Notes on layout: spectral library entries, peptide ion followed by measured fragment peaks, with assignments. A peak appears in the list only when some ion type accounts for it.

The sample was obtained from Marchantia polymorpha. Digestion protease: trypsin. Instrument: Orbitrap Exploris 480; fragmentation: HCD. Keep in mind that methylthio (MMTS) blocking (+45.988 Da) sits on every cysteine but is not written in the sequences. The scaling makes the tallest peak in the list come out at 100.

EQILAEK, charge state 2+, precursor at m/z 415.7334
347.192;100 <y3> | 460.276;90 <y4>
240.097;68 <b2-H2O> | 147.113;64 <y1>
573.359;51 <y5> | 258.144;44 <y2-H2O>
276.155;39 <y2> | 129.102;34 <y1-H2O>
130.086;28 <y1-NH3> | 353.181;27 <b3-H2O>
684.392;16 <y6-NH3> | 258.108;16 <b2>
227.175;14 <IL internal> | 185.128;13 <LA internal>
201.087;11 <AE internal> | 199.180;10 <IL-CO internal>
298.212;9 <ILA internal> | 314.170;8 <LAE internal>
173.092;8 <AE-CO internal> | 241.082;7 <b2-NH3>
442.264;7 <y4-H2O> | 342.207;6 <y6-H2O 2+>
157.133;4 <LA-CO internal> | 242.149;4 <QI internal>
427.253;3 <ILAE internal>
Match probability: 99%

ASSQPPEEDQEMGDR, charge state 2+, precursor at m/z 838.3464
651.765;100 <y11 2+> | 1302.523;75 <y11>
1205.470;40 <y10> | 603.239;21 <y10 2+>
159.076;17 <b2> | 735.306;10 <y6>
979.375;10 <y8> | 216.097;10 <SQ internal>
175.119;8 <y1> | 1108.417;8 <y9>
850.333;7 <y7> | 228.097;6 <b3-H2O>
131.081;5 <a2> | 478.206;5 <y4>
356.157;5 <b4-H2O> | 198.087;5 <SQ-H2O internal>
706.790;4 <y12-H2O 2+> | 374.166;4 <b4>
347.168;3 <y3> | 1284.512;3 <y11-H2O>
607.247;3 <y5> | 227.101;3 <PE internal>
1413.542;3 <y12-NH3> | 594.234;3 <y10-H2O 2+>
642.762;2 <y11-H2O 2+> | 303.130;2 <SSQ internal>
199.107;2 <PE-CO internal> | 568.224;2 <PPEED internal>
324.155;2 <PPE internal> | 1090.409;2 <y9-H2O>
Match probability: 99%

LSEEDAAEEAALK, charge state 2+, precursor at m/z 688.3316
731.391;100 <y7> | 917.456;100 <y9>
1046.498;91 <y10> | 173.128;75 <a2>
660.355;70 <y6> | 1262.574;70 <y12>
802.429;67 <y8> | 217.081;50 <SE internal>
201.123;49 <b2> | 183.113;45 <b2-H2O>
1175.542;45 <y11> | 402.270;43 <y4>
312.155;42 <b3-H2O> | 531.313;39 <y5>
189.087;38 <SE-CO internal> | 147.112;33 <y1>
260.197;29 <y2> | 331.233;29 <y3>
356.108;26 <EED-H2O internal> | 259.092;24 <EE internal>
199.071;23 <SE-H2O internal> | 129.102;21 <y1-H2O>
1028.490;20 <y10-H2O> | 241.081;20 <EE-H2O internal>
401.166;20 <AAEE internal> | 1157.539;16 <y11-H2O>
346.124;16 <SEE internal> | 130.086;14 <y1-NH3>
201.086;13 <AE internal> | 231.097;13 <EE-CO internal>
330.129;13 <AEE internal> | 330.165;12 <b3>
374.118;11 <EED internal> | 461.149;9 <SEED internal>
1244.561;9 <y12-H2O> | 328.113;9 <SEE-H2O internal>
316.113;8 <EDA internal>
Match probability: 99%

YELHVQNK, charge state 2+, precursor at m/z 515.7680
136.075;100 <Y immonium> | 129.102;51 <y1-H2O>
265.118;42 <a2> | 293.113;33 <b2>
625.341;27 <y5> | 147.112;25 <y1>
488.281;24 <y4> | 738.423;23 <y6>
313.173;23 <y5 2+> | 130.086;21 <y1-NH3>
372.186;14 <y3-NH3> | 251.150;14 <LH internal>
261.155;13 <y2> | 389.214;13 <y3>
543.255;11 <b4> | 867.470;11 <y7>
371.204;9 <y3-H2O> | 380.191;8 <ELH internal>
369.716;7 <y6 2+> | 223.155;7 <LH-CO internal>
342.177;7 <VQN internal> | 244.129;7 <y2-NH3>
362.182;6 <ELH-H2O internal> | 425.232;6 <y7-H2O 2+>
228.134;6 <VQ internal> | 642.323;5 <b5>
350.217;5 <LHV internal> | 237.135;5 <HV internal>
209.139;4 <HV-CO internal> | 770.383;4 <b6>
Match probability: 99%